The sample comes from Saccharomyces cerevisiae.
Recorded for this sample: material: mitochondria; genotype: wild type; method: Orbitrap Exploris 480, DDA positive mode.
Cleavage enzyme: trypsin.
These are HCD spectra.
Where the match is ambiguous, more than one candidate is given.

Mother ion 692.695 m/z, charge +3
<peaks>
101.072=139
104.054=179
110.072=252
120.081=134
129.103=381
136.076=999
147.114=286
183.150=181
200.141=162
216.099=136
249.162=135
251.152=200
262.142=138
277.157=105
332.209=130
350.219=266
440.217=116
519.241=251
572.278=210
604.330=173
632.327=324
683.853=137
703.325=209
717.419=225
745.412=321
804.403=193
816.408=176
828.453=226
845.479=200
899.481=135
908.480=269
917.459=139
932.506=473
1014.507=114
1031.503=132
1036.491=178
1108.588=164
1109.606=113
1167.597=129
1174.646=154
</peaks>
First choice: KSNQNMLTNLSQLNETLK
Estimated probability: 0.90
Modifications: none
Monoisotopic mass: 2075.0681 Da
Share of listed intensity explained: 37%
Protein match: MICOS complex subunit MIC60 (MIC60, P36112)
Residues: 177-194
Assigned peaks:
<peaks>
101.072=139 <imm(Q)>
104.054=179 <imm(M)>
110.072=252 <unknown>
120.081=134 <unknown>
129.103=381 <y_1-H2O>
136.076=999 <unknown>
147.114=286 <y_1>
183.150=181 <unknown>
200.141=162 <unknown>
216.099=136 <unknown>
249.162=135 <unknown>
251.152=200 <unknown>
262.142=138 <unknown>
277.157=105 <unknown>
332.209=130 <unknown>
350.219=266 <unknown>
440.217=116 <unknown>
519.241=251 <unknown>
572.278=210 <b_5>
604.330=173 <y_5>
632.327=324 <unknown>
683.853=137 <unknown>
703.325=209 <b_6>
717.419=225 <y_6>
745.412=321 <unknown>
804.403=193 <unknown>
816.408=176 <b_7>
828.453=226 <y_7-NH3>
845.479=200 <y_7>
899.481=135 <unknown>
908.480=269 <unknown>
917.459=139 <b_8>
932.506=473 <y_8>
1014.507=114 <unknown>
1031.503=132 <b_9>
1036.491=178 <unknown>
1108.588=164 <unknown>
1109.606=113 <unknown>
1167.597=129 <unknown>
1174.646=154 <unknown>
</peaks>